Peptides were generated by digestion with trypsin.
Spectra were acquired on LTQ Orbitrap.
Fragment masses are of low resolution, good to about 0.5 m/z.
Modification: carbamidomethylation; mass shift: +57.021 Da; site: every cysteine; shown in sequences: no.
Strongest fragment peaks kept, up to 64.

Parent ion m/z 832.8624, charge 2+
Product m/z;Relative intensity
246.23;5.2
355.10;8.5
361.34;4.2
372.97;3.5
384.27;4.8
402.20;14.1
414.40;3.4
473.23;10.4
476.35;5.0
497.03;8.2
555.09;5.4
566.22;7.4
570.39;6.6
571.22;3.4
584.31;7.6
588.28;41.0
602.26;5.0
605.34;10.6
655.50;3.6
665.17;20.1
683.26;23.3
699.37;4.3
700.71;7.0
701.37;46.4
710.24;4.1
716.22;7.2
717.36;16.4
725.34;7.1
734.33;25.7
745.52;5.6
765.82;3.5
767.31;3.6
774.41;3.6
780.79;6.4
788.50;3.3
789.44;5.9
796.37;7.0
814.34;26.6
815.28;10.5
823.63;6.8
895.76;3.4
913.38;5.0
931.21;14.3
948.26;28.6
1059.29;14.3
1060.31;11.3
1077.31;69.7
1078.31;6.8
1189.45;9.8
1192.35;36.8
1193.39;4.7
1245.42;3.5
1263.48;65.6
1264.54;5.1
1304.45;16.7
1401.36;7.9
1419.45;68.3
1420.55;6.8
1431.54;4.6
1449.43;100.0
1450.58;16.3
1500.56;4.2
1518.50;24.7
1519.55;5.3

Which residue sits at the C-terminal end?
That is lysine (K).

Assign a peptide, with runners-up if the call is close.
SKWADEDVEEDDVK
How sure: high, 99%

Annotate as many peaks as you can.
{"246.23": "y2", "361.34": "y3", "476.35": "y4", "605.34": "y5", "734.33": "y6", "948.26": "y8", "1077.31": "y9", "1192.35": "y10", "1263.48": "y11", "1449.43": "y12", "725.34": "y12²⁺", "789.44": "y13²⁺", "402.20": "b3", "473.23": "b4", "588.28": "b5", "717.36": "b6", "931.21": "b8", "1189.45": "b10", "1304.45": "b11", "1419.45": "b12", "1518.50": "b13", "1059.29": "y9-H2O", "1245.42": "y11-H2O", "1431.54": "y12-H2O", "384.27": "b3-H2O", "570.39": "b5-H2O", "699.37": "b6-H2O", "814.34": "b7-H2O", "913.38": "b8-H2O", "1401.36": "b12-H2O", "701.37": "b12-H2O²⁺", "1500.56": "b13-H2O", "1078.31": "y9 iso1", "1193.39": "y10 iso1", "1264.54": "y11 iso1", "1420.55": "b12 iso1", "1450.58": "y12 iso1", "1519.55": "b13 iso1"}

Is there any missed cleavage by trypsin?
1: after K2.

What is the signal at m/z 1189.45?
The peak at m/z 1189.45 is the ion b10, which here means the first 10 residues (SKWADEDVEE), charge 1+.

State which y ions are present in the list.
y2, y3, y4, y5, y6, y8, y9, y10, y11, y12 and y13.